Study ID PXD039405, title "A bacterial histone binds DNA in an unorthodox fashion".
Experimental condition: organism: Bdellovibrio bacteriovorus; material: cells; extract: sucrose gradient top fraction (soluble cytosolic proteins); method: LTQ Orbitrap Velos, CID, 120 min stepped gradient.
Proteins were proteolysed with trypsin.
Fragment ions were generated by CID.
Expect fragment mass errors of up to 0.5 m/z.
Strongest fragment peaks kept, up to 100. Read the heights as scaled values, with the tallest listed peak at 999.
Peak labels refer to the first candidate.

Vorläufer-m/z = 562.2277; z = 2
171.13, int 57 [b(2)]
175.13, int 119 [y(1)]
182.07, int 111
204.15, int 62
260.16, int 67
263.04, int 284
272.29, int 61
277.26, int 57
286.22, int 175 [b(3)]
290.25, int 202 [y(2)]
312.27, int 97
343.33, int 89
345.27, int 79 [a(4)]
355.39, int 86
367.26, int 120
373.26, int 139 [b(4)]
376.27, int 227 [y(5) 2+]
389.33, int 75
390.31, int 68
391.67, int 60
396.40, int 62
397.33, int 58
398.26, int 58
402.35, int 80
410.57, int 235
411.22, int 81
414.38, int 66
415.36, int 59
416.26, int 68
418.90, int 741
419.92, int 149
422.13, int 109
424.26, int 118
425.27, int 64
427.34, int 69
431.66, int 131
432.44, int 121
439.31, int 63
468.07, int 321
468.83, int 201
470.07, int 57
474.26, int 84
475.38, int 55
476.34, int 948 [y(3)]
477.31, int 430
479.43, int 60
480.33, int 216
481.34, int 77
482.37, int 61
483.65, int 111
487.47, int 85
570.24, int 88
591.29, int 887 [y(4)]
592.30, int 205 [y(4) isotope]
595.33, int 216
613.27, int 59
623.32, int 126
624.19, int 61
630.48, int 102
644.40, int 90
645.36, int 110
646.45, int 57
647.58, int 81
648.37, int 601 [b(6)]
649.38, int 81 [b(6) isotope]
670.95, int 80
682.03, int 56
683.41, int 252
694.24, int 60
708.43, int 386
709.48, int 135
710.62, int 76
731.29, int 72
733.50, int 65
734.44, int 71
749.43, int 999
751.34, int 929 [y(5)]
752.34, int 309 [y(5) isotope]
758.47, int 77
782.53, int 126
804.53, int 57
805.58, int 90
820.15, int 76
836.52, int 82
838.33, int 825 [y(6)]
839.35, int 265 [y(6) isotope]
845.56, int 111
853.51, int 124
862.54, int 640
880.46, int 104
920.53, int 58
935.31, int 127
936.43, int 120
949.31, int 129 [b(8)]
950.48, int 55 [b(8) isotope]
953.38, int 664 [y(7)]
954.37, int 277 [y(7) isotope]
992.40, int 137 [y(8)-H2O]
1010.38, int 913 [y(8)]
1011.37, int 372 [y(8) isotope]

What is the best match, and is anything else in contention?
- LGDSC[Carbamidomethyl]DWDR (secure)

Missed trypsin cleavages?
No missed sites.

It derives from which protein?
Valine--tRNA ligase (valS, Q6MQK8, Bdellovibrio bacteriovorus), residues 137 to 145.